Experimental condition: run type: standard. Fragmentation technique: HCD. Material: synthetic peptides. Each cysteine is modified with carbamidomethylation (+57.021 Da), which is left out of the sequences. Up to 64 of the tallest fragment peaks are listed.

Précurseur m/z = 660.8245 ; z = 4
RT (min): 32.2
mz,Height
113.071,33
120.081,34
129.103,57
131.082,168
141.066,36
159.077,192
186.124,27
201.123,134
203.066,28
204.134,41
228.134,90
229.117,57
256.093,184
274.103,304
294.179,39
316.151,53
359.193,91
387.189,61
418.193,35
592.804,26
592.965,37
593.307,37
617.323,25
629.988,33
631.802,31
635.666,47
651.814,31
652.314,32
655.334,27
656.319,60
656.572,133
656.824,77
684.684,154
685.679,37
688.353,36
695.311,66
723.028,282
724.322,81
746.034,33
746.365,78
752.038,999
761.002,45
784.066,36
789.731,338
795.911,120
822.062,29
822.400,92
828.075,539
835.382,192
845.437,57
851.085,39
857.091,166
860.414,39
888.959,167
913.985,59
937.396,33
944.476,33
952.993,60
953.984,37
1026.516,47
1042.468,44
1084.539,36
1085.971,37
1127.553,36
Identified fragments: 120.081 [imm(F)], 129.103 [y1-H2O+], 131.082 [a2+], 141.066 [b2-H2O+], 159.077 [b2+], 186.124 [y2-H2O+], 201.123 [internal-LS], 203.066 [internal-SD], 204.134 [y2+], 228.134 [internal-LN], 229.117 [internal-DL], 256.093 [b3-H2O+], 274.103 [b3+], 316.151 [internal-SDL], 359.193 [a4+], 387.189 [b4+], 418.193 [y7++], 631.802 [y11++], 635.666 [y17+++], 656.319 [p-H2O++++], 656.572 [p-NH3++++], 656.824 [p-NH3++++ M+1], 684.684 [y18+++], 688.353 [y12++], 723.028 [y19+++], 752.038 [y20+++], 789.731 [y21+++], 795.911 [y14++], 828.075 [y22+++], 835.382 [y7+], 845.437 [y15++], 857.091 [y23+++], 888.959 [y16++], 944.476 [y17-NH3++], 952.993 [y17++], 1026.516 [y18++], 1127.553 [y20++]
Possible sequences:
* ASDLSDFQSVSKLNQGKPCTCIGK	confident, 99%
PTMs: only the fixed ones | Elemental formula: C110H182N32O39S2 | Mass error: +0.2 ppm | Share of listed intensity explained: 82% | Backbone bonds with an ion: 14 of 23 | Precursor neutral mass: 2639.269 Da | Residues the ladder does not order: S11-K12, N14-K17, P18-I22, G23-K24